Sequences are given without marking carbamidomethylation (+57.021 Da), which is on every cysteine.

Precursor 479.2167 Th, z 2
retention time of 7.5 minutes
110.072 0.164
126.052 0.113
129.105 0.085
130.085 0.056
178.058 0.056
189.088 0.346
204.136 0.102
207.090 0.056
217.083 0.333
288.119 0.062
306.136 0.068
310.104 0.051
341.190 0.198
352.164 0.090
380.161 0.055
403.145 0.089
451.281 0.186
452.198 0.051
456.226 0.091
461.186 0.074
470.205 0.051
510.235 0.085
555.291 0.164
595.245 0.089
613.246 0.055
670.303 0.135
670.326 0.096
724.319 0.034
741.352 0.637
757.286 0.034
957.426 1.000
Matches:
#1 SEADVDHGK [0.99]
PTMs: none; Chemical formula: C38H60N12O17; Backbone bonds with an ion: 6 of 8; Order taken from the database: S1-E2, G8-K9
Fragment ions: immonium H (110.072) | y1-H2O (129.105) | y1-NH3 (130.085) | a2 (189.088) | y2 (204.136) | b2 (217.083) | b3 (288.119) | y3 (341.190) | internal-VDH (352.164) | b4 (403.145) | y4 (456.226) | prec-H2O++ (470.205) | y5 (555.291) | y6 (670.326) | y7-NH3 (724.319) | y7 (741.352) | prec (957.426)

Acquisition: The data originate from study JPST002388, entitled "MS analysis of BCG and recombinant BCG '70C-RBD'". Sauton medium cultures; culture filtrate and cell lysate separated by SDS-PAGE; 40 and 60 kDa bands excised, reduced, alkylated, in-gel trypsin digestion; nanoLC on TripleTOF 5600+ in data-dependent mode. The sample: organism: Mycobacterium bovis BCG; medium: Sauton medium; extract: SDS-PAGE gel band, in-gel trypsin digest. For digestion, trypsin was used. What were the spectra measured on? TripleTOF 5600.